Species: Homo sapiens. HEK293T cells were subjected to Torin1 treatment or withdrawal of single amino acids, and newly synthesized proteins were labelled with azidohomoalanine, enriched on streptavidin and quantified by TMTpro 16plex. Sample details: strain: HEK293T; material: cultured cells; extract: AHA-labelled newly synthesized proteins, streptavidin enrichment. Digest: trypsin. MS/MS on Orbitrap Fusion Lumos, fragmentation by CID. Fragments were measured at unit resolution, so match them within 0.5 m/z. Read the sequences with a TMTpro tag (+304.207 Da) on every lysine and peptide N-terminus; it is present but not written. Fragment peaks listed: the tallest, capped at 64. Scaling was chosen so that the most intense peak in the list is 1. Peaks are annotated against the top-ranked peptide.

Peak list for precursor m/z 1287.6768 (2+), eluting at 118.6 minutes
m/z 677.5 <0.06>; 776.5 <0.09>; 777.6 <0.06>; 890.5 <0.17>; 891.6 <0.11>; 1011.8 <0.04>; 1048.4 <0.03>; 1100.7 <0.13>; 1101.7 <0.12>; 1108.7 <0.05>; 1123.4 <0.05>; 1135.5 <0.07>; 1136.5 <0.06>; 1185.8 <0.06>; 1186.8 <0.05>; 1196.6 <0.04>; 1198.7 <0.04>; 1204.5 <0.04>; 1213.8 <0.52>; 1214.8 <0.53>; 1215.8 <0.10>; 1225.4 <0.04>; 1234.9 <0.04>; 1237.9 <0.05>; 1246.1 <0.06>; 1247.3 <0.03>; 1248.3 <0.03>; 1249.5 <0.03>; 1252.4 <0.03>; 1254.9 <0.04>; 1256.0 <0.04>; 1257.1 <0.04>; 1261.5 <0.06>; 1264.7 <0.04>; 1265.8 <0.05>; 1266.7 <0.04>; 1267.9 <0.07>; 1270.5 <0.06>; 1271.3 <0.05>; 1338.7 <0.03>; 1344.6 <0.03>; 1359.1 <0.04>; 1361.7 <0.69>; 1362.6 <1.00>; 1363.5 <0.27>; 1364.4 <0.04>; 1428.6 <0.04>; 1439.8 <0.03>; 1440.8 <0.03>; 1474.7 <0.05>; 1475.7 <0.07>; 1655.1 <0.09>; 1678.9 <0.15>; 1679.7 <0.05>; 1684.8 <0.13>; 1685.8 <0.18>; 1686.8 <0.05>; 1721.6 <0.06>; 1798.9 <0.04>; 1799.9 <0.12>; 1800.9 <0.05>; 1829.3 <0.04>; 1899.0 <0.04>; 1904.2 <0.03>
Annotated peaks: 1048.4 -> y(8), 1135.5 -> y(9) +S, 1264.7 -> y(10) +E, 1361.7 -> y(11) +P, 1474.7 -> y(12) +I, 1684.8 -> y(14) +PL, 1798.9 -> y(15) +N, 677.5 -> b(4), 776.5 -> b(5) +V, 890.5 -> b(6) +N, 1100.7 -> b(8) +PL, 1213.8 -> b(9) +I, 1439.8 -> b(11) +PE, 1344.6 -> y(11)-17, 1185.8 -> a(9), 777.6 -> b(5) M+1, 891.6 -> b(6) M+1, 1136.5 -> y(9) M+1, 1440.8 -> b(11) M+1
Proposed sequence: GPAFVNPLIPESPEEEELFR
Match confidence: probable, 90%
Next best: none found
Formula: C112[13C]7H181N25[15N]2O36
Theoretical neutral mass: 2573.3338 Da
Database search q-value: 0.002
From protein: Acyl-coenzyme A thioesterase 9, mitochondrial (ACOT9, Q9Y305)
Taxon: Homo sapiens